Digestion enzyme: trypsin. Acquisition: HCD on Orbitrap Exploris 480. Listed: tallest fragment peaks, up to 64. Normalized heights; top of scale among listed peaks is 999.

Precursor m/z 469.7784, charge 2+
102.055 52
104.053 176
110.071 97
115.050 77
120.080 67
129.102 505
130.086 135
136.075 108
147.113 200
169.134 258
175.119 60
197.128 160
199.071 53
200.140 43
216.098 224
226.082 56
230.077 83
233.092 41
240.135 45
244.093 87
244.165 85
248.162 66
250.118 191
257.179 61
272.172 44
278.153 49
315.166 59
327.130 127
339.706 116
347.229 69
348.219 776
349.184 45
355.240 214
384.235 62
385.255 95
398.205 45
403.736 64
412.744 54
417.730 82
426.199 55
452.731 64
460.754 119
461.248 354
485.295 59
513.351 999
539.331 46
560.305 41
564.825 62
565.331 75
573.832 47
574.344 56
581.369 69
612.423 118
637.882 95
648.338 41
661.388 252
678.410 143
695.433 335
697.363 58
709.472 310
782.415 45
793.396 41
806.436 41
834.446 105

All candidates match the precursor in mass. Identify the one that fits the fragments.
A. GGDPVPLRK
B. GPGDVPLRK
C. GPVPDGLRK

It is A, GGDPVPLRK. Count of matched b and y ions: 10 for A, 6 for B and 1 for C.

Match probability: 90%
Annotated peaks:
  115.050 b2
  129.102 y1-H2O
  130.086 y1-NH3
  147.113 y1
  230.077 b3
  257.179 y4++
  327.130 b4
  355.240 y6++
  398.205 a5
  426.199 b5
  513.351 y4
  612.423 y5
  709.472 y6